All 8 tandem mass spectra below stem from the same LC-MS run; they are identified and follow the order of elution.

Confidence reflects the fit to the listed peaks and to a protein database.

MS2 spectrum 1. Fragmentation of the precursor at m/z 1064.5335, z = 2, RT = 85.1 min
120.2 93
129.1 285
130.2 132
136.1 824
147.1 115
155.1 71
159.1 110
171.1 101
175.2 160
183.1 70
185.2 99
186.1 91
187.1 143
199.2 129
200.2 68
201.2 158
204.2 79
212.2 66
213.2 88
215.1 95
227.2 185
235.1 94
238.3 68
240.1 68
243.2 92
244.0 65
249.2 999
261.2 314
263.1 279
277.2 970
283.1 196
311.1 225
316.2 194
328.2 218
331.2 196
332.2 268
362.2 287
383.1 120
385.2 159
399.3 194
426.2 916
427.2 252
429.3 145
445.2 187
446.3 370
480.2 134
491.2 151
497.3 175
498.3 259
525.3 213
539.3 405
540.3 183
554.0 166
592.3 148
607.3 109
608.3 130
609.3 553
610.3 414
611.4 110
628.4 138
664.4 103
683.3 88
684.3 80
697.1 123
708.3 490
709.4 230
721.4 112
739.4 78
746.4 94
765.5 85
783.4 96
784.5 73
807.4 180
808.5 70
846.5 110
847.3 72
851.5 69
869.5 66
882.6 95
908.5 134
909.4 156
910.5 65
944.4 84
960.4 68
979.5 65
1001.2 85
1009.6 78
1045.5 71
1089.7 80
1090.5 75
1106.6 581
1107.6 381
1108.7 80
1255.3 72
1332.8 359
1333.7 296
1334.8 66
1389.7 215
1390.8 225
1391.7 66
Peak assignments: 147.1 y1+, 204.2 y2+, 261.2 y3+, 332.2 y4+, 446.3 y5+, 609.3 y6+, 708.3 y7+, 807.4 y8+, 908.5 y9+, 1009.6 y10+, 1106.6 y11+, 554.0 y11++, 1332.8 y13+, 1389.7 y14+, 277.2 b2+, 539.3 b4+, 739.4 b6+, 129.1 y1-H2O+, 187.1 y2-NH3+, 243.2 y3-H2O+, 429.3 y5-NH3+, 592.3 y6-NH3+, 721.4 b6-H2O+, 249.2 a2+, 120.2 imm(F), 136.1 imm(Y), 540.3 b4+ 13C, 709.4 y7+ 13C, 808.5 y8+ 13C, 1107.6 y11+ 13C, 1333.7 y13+ 13C, 1390.8 y14+ 13C
Hits: {"IYFDVTGPEPTTVVYNAGGK": "high, 99%"}

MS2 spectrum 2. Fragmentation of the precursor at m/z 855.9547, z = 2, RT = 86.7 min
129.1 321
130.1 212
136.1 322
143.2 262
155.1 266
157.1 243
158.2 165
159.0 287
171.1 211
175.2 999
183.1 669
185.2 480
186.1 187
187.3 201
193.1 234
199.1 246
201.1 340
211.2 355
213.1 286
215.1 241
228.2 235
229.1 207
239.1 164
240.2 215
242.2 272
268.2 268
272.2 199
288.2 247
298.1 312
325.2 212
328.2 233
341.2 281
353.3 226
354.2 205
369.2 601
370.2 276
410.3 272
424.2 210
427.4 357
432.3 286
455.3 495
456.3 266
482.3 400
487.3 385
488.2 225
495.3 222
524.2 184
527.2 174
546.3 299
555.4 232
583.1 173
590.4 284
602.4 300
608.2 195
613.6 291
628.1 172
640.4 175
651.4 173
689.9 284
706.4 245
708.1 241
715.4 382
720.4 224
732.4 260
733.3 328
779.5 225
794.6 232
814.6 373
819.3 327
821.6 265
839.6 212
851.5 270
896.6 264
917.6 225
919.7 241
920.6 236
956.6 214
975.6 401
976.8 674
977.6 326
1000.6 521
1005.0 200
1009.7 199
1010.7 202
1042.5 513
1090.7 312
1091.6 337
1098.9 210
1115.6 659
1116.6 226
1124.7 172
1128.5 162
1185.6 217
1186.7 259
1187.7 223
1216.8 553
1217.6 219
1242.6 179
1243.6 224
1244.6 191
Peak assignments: 175.2 y1+, 288.2 y2+, 487.3 y5+, 602.4 y6+, 715.4 y7+, 814.6 y8+, 1000.6 y10+, 1115.6 y11+, 1216.8 y12+, 171.1 b2+, 228.2 b3+, 495.3 b6+, 157.1 y1-H2O+, 1091.6 b12-H2O+, 143.2 a2+, 1116.6 y11+ 13C, 1217.6 y12+ 13C
Hits: {"GLGGPLTDGEVIDAAGLR": "high, 99%"}

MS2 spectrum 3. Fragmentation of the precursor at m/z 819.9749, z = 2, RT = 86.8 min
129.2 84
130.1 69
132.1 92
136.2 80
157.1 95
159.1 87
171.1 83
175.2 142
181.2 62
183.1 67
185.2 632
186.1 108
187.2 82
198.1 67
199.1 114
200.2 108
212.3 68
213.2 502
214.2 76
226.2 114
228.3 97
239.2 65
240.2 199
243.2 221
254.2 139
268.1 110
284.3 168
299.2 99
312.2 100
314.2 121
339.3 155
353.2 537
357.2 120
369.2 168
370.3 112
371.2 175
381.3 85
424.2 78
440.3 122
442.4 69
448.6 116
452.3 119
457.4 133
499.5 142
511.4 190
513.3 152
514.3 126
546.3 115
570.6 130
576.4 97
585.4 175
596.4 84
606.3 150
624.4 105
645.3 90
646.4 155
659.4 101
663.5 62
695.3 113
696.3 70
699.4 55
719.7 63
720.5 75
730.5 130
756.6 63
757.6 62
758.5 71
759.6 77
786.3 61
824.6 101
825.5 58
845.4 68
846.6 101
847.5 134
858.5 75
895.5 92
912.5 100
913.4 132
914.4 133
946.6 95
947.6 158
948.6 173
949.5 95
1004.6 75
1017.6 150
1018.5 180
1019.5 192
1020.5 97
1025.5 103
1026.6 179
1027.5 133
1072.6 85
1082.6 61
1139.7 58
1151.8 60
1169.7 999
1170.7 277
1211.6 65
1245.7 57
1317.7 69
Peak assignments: 546.3 y6+, 659.4 y7+, 730.5 y8+, 858.5 y9+, 1072.6 y11+, 1169.7 y12+, 585.4 y12++, 213.2 b2+, 284.3 b3+, 371.2 b4+, 129.2 y1-H2O+, 1151.8 y12-H2O+, 353.2 b4-H2O+, 452.3 b5-H2O+, 185.2 a2+, 442.4 a5+, 1170.7 y12+ 13C
Hits: {"VIASVPTLQALAEAGAK": "high, 99%"}

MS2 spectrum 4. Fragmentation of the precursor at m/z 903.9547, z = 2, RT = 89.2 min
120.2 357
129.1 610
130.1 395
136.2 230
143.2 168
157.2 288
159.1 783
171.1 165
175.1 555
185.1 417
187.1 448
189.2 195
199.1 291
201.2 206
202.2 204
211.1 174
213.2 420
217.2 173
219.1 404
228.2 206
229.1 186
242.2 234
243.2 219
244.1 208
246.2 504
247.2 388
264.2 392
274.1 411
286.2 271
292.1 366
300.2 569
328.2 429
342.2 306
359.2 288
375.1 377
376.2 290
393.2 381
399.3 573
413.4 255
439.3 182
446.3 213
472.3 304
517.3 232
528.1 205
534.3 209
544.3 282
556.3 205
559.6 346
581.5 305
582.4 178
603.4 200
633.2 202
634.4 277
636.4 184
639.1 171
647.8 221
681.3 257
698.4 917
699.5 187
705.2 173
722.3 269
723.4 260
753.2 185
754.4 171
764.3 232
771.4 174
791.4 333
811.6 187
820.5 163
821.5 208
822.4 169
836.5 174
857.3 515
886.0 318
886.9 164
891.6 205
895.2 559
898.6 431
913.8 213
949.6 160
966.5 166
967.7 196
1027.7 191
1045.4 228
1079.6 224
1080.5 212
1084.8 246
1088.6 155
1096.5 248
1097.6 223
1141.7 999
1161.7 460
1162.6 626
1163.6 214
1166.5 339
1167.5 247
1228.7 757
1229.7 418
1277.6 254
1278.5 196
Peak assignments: 175.1 y1+, 246.2 y2+, 359.2 y3+, 472.3 y4+, 698.4 y6+, 811.6 y7+, 898.6 y8+, 1027.7 y9+, 1141.7 y11+, 1228.7 y12+, 292.1 b2+, 393.2 b3+, 157.2 y1-H2O+, 228.2 y2-H2O+, 274.1 b2-H2O+, 375.1 b3-H2O+, 264.2 a2+, 895.2 precursor-H2O++, 136.2 imm(Y), 159.1 imm(W), 699.5 y6+ 13C, 1229.7 y12+ 13C
Hits: {"QYTWSGGESLPELIAR": "high, 99%"}

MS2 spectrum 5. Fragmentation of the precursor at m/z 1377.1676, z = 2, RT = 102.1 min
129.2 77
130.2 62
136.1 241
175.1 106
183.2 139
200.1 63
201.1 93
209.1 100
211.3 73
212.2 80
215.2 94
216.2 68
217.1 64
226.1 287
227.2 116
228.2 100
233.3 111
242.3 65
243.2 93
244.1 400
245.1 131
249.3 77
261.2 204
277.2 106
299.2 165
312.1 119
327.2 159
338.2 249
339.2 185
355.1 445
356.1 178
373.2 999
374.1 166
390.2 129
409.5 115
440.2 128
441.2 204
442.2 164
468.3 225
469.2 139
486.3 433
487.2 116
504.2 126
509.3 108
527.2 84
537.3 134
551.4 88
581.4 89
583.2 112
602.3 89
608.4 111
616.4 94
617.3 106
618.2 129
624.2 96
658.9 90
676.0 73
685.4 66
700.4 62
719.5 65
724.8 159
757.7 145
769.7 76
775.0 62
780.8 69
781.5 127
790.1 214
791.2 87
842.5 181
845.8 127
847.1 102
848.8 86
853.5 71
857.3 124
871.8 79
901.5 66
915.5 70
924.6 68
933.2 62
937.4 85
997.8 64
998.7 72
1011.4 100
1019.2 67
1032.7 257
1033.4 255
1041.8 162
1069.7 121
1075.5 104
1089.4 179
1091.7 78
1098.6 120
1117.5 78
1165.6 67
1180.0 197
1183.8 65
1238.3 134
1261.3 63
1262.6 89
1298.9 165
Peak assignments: 233.3 y2+, 244.1 b2+, 373.2 b3+, 486.3 b4+, 617.3 b5+, 215.2 y2-H2O+, 226.1 b2-H2O+, 355.1 b3-H2O+, 468.3 b4-H2O+, 937.4 b8-H2O+, 136.1 imm(Y), 374.1 b3+ 13C, 487.2 b4+ 13C
Hits: {"ENEIMPIQIRPHPYEFSLYYDV": "fairly high, 90%"}

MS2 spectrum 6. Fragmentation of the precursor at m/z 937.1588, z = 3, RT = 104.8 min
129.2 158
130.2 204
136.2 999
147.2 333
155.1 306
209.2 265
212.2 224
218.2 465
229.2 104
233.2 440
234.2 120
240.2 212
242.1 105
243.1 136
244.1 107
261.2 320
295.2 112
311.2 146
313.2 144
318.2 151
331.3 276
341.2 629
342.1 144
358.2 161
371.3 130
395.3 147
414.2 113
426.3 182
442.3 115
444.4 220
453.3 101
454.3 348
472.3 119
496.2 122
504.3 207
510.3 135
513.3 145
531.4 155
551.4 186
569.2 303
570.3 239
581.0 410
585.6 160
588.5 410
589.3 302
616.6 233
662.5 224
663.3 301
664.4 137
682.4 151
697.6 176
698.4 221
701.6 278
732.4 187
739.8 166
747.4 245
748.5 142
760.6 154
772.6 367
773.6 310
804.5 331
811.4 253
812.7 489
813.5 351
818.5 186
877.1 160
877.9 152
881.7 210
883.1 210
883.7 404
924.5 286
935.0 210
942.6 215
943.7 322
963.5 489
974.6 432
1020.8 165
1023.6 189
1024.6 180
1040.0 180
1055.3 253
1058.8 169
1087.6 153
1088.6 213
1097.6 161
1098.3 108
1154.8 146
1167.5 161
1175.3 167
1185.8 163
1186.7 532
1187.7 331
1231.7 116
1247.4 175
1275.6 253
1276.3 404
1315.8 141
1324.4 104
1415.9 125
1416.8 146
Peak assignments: 147.2 y1+, 218.2 y2+, 331.3 y3+, 444.4 y4+, 531.4 y5+, 588.5 y6+, 701.6 y7+, 772.6 y8+, 942.6 y10+, 1185.8 y13+, 1415.9 y15+, 1040.0 y21++, 261.2 b2+, 318.2 b3+, 504.3 b5+, 732.4 b7+, 1087.6 b10+, 1186.7 b11+, 662.5 b12++, 877.1 b17++, 1055.3 b21++, 130.2 y1-NH3+, 233.2 a2+, 812.7 y17++ or y24+++, 136.2 imm(Y), 1187.7 b11+ 13C
Hits: {"YPGGELDLEIVHATEGADGIALGSLLAK": "high, 99%"}

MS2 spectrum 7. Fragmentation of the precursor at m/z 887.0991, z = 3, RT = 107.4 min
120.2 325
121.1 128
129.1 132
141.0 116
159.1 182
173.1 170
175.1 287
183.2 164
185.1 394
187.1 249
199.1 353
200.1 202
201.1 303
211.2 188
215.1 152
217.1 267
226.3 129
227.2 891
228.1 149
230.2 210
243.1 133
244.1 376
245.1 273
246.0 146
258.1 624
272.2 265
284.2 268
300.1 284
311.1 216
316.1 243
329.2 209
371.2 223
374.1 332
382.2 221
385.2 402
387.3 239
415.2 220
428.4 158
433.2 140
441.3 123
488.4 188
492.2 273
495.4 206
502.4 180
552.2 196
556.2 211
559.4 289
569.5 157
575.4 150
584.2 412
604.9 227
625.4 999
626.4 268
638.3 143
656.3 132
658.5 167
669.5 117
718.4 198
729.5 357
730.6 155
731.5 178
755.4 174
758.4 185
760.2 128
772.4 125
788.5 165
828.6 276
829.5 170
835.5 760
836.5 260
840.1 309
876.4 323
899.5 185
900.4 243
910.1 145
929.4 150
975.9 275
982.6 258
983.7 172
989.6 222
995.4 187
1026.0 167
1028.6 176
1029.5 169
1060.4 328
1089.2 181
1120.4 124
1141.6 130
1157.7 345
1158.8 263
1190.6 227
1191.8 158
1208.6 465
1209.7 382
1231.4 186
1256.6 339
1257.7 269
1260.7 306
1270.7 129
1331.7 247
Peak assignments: 244.1 y2+, 415.2 y4+, 625.4 y6+, 835.5 y8+, 982.6 y9+, 1208.6 y11+, 604.9 y11++, 258.1 b2+, 371.2 b3+, 718.4 b6+, 129.1 y1-H2O+, 227.2 y2-NH3+, 230.2 a2+, 120.2 imm(F), 159.1 imm(W), 626.4 y6+ 13C, 836.5 y8+ 13C, 983.7 y9+ 13C, 1209.7 y11+ 13C
Hits: {"AWIEFAEDNNGGFPEFPLPLGNPK": "fairly high, 90%"}

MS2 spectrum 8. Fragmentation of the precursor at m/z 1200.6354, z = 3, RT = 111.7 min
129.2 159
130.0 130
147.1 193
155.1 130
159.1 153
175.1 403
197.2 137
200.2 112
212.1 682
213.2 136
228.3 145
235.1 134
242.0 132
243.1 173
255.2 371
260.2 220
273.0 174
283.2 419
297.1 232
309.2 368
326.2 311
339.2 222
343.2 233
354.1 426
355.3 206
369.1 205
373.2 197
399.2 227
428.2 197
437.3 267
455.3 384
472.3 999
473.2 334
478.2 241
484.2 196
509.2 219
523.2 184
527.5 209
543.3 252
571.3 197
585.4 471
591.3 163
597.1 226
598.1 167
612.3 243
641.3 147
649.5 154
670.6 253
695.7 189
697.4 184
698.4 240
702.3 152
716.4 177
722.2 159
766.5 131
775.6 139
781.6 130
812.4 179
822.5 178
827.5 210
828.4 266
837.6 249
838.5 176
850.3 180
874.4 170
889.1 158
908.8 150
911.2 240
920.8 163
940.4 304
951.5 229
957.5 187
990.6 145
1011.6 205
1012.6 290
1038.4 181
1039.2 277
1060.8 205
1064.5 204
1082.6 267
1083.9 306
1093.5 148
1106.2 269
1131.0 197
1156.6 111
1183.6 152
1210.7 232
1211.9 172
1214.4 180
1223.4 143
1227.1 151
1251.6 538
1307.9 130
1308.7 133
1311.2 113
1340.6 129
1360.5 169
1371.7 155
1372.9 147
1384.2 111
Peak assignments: 175.1 y1+, 472.3 y4+, 585.4 y5+, 698.4 y6+, 827.5 y7+, 940.4 y8+, 1011.6 y9+, 1082.6 y10+, 1210.7 y11+, 1251.6 y25++, 1307.9 y26++, 212.1 b3+, 283.2 b4+, 354.1 b5+, 455.3 b6+, 1156.6 b13+, 1340.6 b15+, 326.2 a5+, 1131.0 b25++ or y22++, 473.2 y4+ 13C, 1211.9 y11+ 13C
Hits: {"GGPAATTDSDILGALLAHGAADATLEQAALELLPTVR": "high, 99%"}

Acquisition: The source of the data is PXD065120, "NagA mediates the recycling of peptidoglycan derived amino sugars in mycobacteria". Biological source: Mycolicibacterium smegmatis. Sample conditions: material: whole cells; medium: Middlebrook 7H9; time: mid-exponential phase (OD600 0.8); genotype: wild type. The digest was prepared with trypsin. Note that the instrument was Orbitrap Fusion. Fragment m/z values are accurate only to about 0.5.